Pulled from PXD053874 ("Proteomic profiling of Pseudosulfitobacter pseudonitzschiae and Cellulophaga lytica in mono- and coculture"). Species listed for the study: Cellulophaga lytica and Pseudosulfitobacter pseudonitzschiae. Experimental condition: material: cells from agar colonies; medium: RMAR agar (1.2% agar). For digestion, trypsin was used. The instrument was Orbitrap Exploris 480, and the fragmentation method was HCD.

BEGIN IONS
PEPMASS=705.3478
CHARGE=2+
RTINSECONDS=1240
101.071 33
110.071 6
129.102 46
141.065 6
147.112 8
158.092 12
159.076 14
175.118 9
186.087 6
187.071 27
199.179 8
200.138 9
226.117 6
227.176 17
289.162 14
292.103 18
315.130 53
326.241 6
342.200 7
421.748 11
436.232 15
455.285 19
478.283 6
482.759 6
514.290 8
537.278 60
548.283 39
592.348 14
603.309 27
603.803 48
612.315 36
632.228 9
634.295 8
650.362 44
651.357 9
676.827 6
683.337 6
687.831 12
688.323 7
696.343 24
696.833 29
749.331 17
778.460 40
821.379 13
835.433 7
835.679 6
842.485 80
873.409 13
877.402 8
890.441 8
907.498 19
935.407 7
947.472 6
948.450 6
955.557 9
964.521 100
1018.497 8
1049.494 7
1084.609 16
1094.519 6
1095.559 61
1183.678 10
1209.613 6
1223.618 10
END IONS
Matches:
1. GEQMGEKITFGGR: 99%
Mods: none | Formula: C59H96N18O20S | Mass error: +2.9 ppm | Intensity explained: 62% | From protein: Glycosyl hydrolase family 32 domain protein (Celly_0406, F0RIB5) | Protein's organism: Cellulophaga lytica | Measured neutral mass: 1408.681 Da | Order not fixed by the main ion series: none
Annotation: y1 = 175.118, y3 = 289.162, y4 = 436.232, y5 = 537.278, y6 = 650.362, y7 = 778.460, y8 = 907.498, y9 = 964.521, y9++ = 482.759, y10 = 1095.559, y10++ = 548.283, y11 = 1223.618, y11++ = 612.315, y12++ = 676.827, b2 = 187.071, b3 = 315.130, b6 = 632.228, b8 = 873.409, y1-NH3 = 158.092, y11-H2O++ = 603.309, y11-NH3++ = 603.803, a2 = 159.076, prec-H2O++ = 696.343, prec-NH3++ = 696.833, imm Q = 101.071